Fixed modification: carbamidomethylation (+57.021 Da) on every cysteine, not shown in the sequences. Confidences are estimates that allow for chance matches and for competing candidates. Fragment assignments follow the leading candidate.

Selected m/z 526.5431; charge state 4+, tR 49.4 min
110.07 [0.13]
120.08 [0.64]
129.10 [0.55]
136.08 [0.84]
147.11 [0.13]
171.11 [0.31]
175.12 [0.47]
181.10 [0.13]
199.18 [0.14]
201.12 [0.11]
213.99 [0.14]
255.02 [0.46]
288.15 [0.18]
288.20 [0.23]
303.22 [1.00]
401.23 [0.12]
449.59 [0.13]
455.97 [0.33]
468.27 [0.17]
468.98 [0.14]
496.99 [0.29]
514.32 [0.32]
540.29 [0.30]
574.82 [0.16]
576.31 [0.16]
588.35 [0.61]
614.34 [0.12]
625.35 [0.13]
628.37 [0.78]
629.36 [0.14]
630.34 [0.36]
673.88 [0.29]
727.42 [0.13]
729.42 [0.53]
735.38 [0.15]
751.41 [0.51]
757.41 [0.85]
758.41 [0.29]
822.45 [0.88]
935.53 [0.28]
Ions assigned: 175.12 -> y1 +R | 303.22 -> y2 +K | 588.35 -> y5 +GLD | 751.41 -> y6 +Y | 822.45 -> y7 +A | 935.53 -> y8 +I | 468.27 -> y8^2 | 574.82 -> y11^2 +AAA | 625.35 -> y12^2 +T | 673.88 -> y13^2 +P | 449.59 -> y13^3 | 288.15 -> b2 +MR | 401.23 -> b3 +I | 201.12 -> b3^2 | 514.32 -> b4 +I | 628.37 -> b5 +N | 757.41 -> b6 +E | 758.41 -> b14^2 | 540.29 -> b10-H2O^2 | 171.11 -> internal GL | 136.08 -> imm Y
Shortlist:
1) MRIINEPTAAAIAYGLDKR [99%]
Mods: none; Molecular formula: C92H155N27O27S; Theoretical neutral mass: 2102.1306 Da; Mass error: +6.0 ppm; Bond coverage: 13 of 18; From protein: Endoplasmic reticulum chaperone BiP (HSPA5, P11021); Residues: 196-214; Taxon: Homo sapiens

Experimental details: Taxon: Homo sapiens. MS/MS fragmentation: HCD.